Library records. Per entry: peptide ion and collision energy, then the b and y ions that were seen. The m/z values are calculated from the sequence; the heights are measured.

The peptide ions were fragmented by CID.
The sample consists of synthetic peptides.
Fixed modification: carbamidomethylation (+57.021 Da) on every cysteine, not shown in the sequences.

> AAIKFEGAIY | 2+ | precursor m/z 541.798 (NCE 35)
182.081 33 y1+
256.166 11 b3+
295.165 17 y2+
359.200 1 b7++
366.202 1 y3+
384.261 3 b4+
394.719 9 b8++
423.224 7 y4+
451.261 48 b9++
470.761 10 y8++
506.279 3 y9++
531.329 5 b5+
552.266 1 y5+
660.372 14 b6+
699.335 4 y6+
717.393 3 b7+
788.430 67 b8+
827.430 7 y7+
901.514 100 b9+
940.514 5 y8+

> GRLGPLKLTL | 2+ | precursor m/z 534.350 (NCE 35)
214.130 4 b2+
233.150 17 y2+
327.214 3 b3+
346.234 4 y3+
361.737 6 b7++
384.235 6 b4+
418.279 100 b8++
468.803 89 b9++
474.329 7 y4+
481.288 2 b5+
505.840 2 y9++
594.372 37 b6+
684.465 1 y6+
722.467 59 b7+
741.487 1 y7+
835.551 33 b8+
854.571 3 y8+

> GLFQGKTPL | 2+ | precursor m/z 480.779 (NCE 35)
171.113 2 b2+
229.155 56 y2+
229.652 6 y4++
318.181 16 b3+
322.192 2 y6++
330.202 10 y3+
366.706 4 b7++
395.727 100 y7++
415.232 23 b8++
446.240 15 b4+
452.269 9 y8++
458.297 9 y4+
503.261 3 b5+
515.319 40 y5+
631.356 10 b6+
643.377 20 y6+
732.404 70 b7+
790.446 7 y7+
829.457 2 b8+

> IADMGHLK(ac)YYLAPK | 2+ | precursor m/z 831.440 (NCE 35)
244.166 15 y2+
300.155 6 b3+
315.203 16 y3+
428.287 6 y4+
488.217 2 b5+
536.268 1 b9++
587.835 21 y9++
591.350 14 y5+
616.345 12 y10++
617.800 6 b10++
625.276 19 b6+
674.342 2 b11++
681.866 64 y11++
709.860 1 b12++
738.360 24 b7+
739.379 47 y12++
754.413 26 y6+
758.387 1 b13++
774.898 24 y13++
908.466 26 b8+
924.519 44 y7+
1037.603 40 y8+
1071.529 22 b9+
1174.662 17 y9+
1231.683 30 y10+
1234.593 26 b10+
1347.677 38 b11+
1362.724 3 y11+
1418.714 100 b12+
1477.751 5 y12+
1515.766 1 b13+

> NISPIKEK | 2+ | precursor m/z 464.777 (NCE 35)
228.134 27 b2+
276.155 1 y2+
315.166 6 b3+
351.213 4 y6++
404.250 2 y3+
407.755 5 y7++
614.387 28 y5+
701.419 100 y6+
782.441 3 b7+

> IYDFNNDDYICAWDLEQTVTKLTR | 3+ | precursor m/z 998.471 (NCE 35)
389.251 1 y3+
392.182 8 b3+
517.346 1 y4+
539.250 2 b4+
594.851 3 y10++
618.393 3 y5+
652.364 5 y11++
653.293 4 b5+
717.462 2 y6+
745.404 6 y12++
767.336 2 b6+
780.923 8 y13++
818.509 2 y7+
860.938 36 y14++
882.363 3 b7+
917.480 31 y15++
946.568 4 y8+
1056.525 33 y17++
1075.611 3 y9+
1114.039 44 y18++
1160.453 2 b9+
1171.060 49 y19++
1188.695 5 y10+
1228.082 73 y20++
1273.537 1 b10+
1301.616 45 y21++
1303.081 33 b21++
1303.722 5 y11+
1359.129 100 y22++
1440.661 5 y23++
1489.801 2 y12+

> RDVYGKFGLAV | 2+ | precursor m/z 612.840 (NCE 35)
189.123 4 y2+
272.135 24 b2+
302.207 1 y3+
317.700 11 y6++
359.229 3 y4+
371.204 42 b3+
433.730 13 b7++
462.240 13 b8++
506.297 20 y5+
518.782 32 b9++
534.267 97 b4+
534.790 23 y10++
554.301 66 b10++
591.289 57 b5+
634.392 4 y6+
691.414 9 y7+
719.383 100 b6+
854.477 8 y8+
866.452 27 b7+
923.473 18 b8+
953.545 11 y9+
1036.557 10 b9+
1068.572 5 y10+

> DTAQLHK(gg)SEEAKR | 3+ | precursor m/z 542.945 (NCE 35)
175.119 6 y1+
217.082 14 b2+
288.119 4 b3+
303.214 3 y2+
316.672 1 y5++
360.188 6 y6++
374.251 9 y3+
416.178 5 b4+
454.733 3 b7++
481.257 23 y7++
498.249 20 b8++
503.294 44 y4+
529.262 15 b5+
549.786 13 y8++
562.770 4 b9++
606.328 89 y9++
627.291 6 b10++
632.336 13 y5+
662.810 1 b11++
666.321 10 b6+
670.357 35 y10++
705.876 100 y11++
719.368 10 y6+
756.400 16 y12++

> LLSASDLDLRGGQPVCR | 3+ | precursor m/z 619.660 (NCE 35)
227.175 6 b2+
521.782 13 y9++
531.271 4 y4+
542.803 2 b10++
579.296 3 y10++
635.838 3 y11++
663.854 3 b13++
693.351 4 y12++
736.867 11 y13++
772.386 6 y14++
773.372 2 y7+
815.415 1 b8+
815.902 100 y15++
872.444 3 y16++

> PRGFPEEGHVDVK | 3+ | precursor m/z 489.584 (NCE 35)
246.181 16 y2+
392.203 1 y7++
458.251 2 b4+
460.277 1 y4+
504.238 3 b9++
553.773 3 b10++
597.336 1 y5+
611.286 100 b11++
654.357 1 y6+
660.820 4 b12++
684.346 3 b6+
685.347 1 y12++
813.389 1 b7+

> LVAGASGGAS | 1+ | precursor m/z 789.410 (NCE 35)
341.218 2 b4+
378.162 5 y5+
412.255 9 b5+
449.199 4 y6+
499.287 9 b6+
506.221 16 y7+
556.309 12 b7+
577.258 54 y8+
613.330 21 b8+
676.326 1 y9+
684.367 100 b9+